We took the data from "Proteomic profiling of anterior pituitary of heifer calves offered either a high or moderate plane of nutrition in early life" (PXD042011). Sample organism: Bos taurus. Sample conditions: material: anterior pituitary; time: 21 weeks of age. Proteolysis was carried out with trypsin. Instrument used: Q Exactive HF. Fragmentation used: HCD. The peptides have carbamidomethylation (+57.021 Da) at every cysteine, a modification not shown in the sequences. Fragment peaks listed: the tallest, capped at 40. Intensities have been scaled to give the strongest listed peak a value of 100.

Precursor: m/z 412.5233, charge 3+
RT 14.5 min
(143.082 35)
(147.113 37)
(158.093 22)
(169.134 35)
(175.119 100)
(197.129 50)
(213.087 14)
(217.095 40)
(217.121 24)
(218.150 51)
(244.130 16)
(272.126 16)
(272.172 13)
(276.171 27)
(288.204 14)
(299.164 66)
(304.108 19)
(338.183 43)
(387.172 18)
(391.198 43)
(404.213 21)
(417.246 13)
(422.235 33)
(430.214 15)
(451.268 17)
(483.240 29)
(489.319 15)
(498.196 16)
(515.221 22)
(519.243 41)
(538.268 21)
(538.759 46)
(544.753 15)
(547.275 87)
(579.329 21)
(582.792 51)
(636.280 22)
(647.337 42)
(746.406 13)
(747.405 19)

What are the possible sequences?
FNDFDHRER (0.95)

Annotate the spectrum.
175.119 y1, 299.164 y4++, 158.093 y1-NH3, 430.214 y6++, 544.753 y8++
Another precursor seems to contribute: FKDPVKDGEAK, 3+, precursor 411.89. Ions: 147.113 y1, 218.150 y2, 276.171 b2, 391.198 b3, 404.213 y4, 519.243 y5, 647.337 y6, 746.406 y7